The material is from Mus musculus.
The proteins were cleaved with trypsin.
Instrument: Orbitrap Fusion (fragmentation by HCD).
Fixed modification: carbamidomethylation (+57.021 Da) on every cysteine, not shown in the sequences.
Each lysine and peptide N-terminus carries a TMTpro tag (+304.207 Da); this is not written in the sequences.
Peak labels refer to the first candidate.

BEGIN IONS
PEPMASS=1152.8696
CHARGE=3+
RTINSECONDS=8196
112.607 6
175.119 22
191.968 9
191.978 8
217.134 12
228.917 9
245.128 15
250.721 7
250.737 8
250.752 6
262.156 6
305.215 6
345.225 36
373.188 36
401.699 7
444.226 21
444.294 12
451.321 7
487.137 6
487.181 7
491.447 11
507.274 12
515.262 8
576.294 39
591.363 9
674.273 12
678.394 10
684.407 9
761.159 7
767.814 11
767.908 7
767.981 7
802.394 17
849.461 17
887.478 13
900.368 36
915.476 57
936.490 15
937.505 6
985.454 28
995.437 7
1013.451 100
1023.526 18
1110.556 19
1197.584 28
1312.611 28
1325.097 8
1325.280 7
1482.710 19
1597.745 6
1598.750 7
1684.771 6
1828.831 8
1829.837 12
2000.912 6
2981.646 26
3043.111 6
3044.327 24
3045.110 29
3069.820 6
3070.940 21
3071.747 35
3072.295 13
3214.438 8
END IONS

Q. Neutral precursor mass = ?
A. (m/z − 1.00728) × 3 = 3455.587 Da.

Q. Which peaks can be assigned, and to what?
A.
y1 +R: 175.119
y3 +GL: 345.225
y4 +V: 444.294
y5 +F: 591.363
y6 +S: 678.394
y8 +GN: 849.461
y9 +S: 936.490
y10 +S: 1023.526
y11 +S: 1110.556
y12 +S: 1197.584
y13 +D: 1312.611
y15 +GL: 1482.710
y16 +D: 1597.745
y17 +S: 1684.771
y19 +GS: 1828.831
y21 +AT: 2000.912
b2 +SD: 507.274
b3 +S(+79.97): 674.273
b5 +PE: 900.368
b6 +I: 1013.451
b3-H3PO4: 576.294
b5-H3PO4: 802.394
b6-H3PO4: 915.476
b6-H2O: 995.437
a6: 985.454
internal-PF-CO: 217.134
internal-PF: 245.128
internal-PFQ: 373.188
internal-PFQA: 444.226
internal-PFQAA: 515.262
whole tag: 305.215
y16 M+1: 1598.750
y19 M+1: 1829.837

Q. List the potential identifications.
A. SDS(+79.97)PEIPFQAATGSSDGLDSSSSGNSFVGLR (99%)